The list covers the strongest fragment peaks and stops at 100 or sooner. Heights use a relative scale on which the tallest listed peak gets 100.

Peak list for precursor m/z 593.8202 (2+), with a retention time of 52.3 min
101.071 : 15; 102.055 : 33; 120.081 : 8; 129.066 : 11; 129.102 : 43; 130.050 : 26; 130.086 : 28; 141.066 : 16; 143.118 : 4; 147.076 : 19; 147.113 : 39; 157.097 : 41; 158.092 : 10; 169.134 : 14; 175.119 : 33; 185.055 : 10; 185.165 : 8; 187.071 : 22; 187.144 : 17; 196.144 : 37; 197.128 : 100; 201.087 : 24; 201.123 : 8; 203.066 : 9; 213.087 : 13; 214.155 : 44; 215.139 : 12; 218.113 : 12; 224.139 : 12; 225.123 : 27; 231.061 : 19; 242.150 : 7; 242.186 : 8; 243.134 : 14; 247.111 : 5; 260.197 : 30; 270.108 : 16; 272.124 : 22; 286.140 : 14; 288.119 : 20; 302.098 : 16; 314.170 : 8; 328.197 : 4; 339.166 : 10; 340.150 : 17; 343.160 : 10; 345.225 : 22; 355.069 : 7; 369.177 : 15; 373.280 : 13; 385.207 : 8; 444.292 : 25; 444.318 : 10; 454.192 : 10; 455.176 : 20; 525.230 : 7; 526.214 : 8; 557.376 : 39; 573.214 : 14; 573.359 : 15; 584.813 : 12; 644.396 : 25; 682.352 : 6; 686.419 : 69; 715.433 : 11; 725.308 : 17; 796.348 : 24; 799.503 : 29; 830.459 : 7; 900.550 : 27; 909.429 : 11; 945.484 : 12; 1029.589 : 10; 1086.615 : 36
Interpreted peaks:
147.113 → y1 +K
260.197 → y2 +L
373.280 → y3 +L
444.318 → y4 +A
573.359 → y5 +E
644.396 → y6 +A
715.433 → y7 +A
830.459 → y8 +D
945.484 → y9 +D
242.150 → b2 +QL
129.102 → y1-H2O
130.086 → y1-NH3
242.186 → y2-H2O
224.139 → b2-H2O
225.123 → b2-NH3
339.166 → b3-H2O
340.150 → b3-NH3
454.192 → b4-H2O
455.176 → b4-NH3
525.230 → b5-H2O
526.214 → b5-NH3
725.308 → b7-H2O
796.348 → b8-H2O
909.429 → b9-H2O
101.071 → a1
214.155 → a2
584.813 → precursor-H2O++
272.124 → internal AAE
302.098 → internal DDA
314.170 → internal EAL
343.160 → internal AAEA
385.207 → internal AEAL
102.055 → immonium E
Putative peptide: QLDDAAEALLK (0.99)
Modifications: none
Intensity explained: 41%
Observed mass: 1185.626 Da
Residues whose order the peaks leave open: Q1-L2

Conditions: This one is from Synechococcus elongatus PCC 7942 = FACHB-805. Sample details: strain: PCC 7942; material: isolated thylakoid membranes; genotype: wild type; medium: BG11; treatment: growth light (40 µmol photons m-2 s-1); time: 14 days. Digestion protease: trypsin. For these measurements the instrument was Q Exactive.